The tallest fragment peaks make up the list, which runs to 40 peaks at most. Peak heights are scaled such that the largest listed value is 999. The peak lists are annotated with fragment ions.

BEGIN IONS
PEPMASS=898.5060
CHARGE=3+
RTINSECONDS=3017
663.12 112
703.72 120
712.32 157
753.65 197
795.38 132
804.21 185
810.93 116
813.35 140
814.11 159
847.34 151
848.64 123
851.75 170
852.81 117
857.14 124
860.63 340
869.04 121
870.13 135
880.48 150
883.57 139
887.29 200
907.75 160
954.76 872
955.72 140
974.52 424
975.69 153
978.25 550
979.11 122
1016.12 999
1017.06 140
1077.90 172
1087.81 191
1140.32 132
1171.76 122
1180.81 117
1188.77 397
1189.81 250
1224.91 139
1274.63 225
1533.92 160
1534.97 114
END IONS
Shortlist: unassigned
Neutral mass: 2692.496 Da

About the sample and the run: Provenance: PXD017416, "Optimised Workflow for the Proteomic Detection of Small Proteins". Sample species: Bacillus subtilis subsp. subtilis str. 168. Sample details: strain: 168 trp+; material: cells (intracellular proteins); extract: Arg-C digest; method: LTQ Orbitrap Elite, CID. The peptide ions were fragmented by CID. Expect fragment mass errors of up to 0.5 m/z.